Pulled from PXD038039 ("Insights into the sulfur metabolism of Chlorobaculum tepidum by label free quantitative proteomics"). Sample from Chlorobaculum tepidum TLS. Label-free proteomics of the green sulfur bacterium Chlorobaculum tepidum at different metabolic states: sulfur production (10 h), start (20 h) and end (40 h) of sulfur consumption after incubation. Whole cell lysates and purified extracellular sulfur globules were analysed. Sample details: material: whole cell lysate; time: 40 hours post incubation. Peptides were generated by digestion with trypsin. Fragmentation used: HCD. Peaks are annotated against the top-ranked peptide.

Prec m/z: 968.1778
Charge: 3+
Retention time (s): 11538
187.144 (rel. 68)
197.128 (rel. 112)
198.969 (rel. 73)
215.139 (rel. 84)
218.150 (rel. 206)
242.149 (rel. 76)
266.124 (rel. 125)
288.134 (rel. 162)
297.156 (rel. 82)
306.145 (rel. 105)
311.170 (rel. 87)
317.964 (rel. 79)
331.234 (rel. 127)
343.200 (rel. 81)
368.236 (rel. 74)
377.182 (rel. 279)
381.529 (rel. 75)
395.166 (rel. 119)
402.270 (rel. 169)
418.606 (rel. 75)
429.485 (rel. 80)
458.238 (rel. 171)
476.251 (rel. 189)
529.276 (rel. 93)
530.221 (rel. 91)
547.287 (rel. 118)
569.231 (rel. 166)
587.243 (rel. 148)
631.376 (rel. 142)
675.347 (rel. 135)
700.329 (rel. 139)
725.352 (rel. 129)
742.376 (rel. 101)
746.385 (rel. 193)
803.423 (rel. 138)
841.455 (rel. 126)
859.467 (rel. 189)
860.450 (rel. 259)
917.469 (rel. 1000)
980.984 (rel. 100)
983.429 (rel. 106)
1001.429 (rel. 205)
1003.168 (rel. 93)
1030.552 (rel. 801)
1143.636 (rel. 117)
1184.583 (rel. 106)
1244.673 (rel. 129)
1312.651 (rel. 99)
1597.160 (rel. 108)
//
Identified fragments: y2 at 218.150, y3 at 331.234, y4 at 402.270, y7 at 631.376, y9 at 803.423, y10 at 860.450, y11 at 917.469, y12 at 1030.552, y13 at 1143.636, y14 at 1244.673, b3 at 306.145, b4 at 377.182, b5 at 476.251, b6 at 547.287, b7 at 675.347, b8 at 746.385, b9 at 859.467, b3-H2O at 288.134, b5-H2O at 458.238, b6-H2O at 529.276, b9-H2O at 841.455, internal IT-CO at 187.144, internal IT-H2O at 197.128, internal IT at 215.139, internal AVA at 242.149, internal GAIT at 343.200
Interpretation: GTFAVAQALADATAEGAITIIGGGDSAAAIAK
Conf.: firm
Mods: none
Chemical formula: C126H208N34O44
Theoretical neutral mass: 2901.5084 Da
Explained intensity: 68%
Protein match: Phosphoglycerate kinase (pgk, Q8KAE1)
Protein positions: 332-363
Species: Chlorobaculum tepidum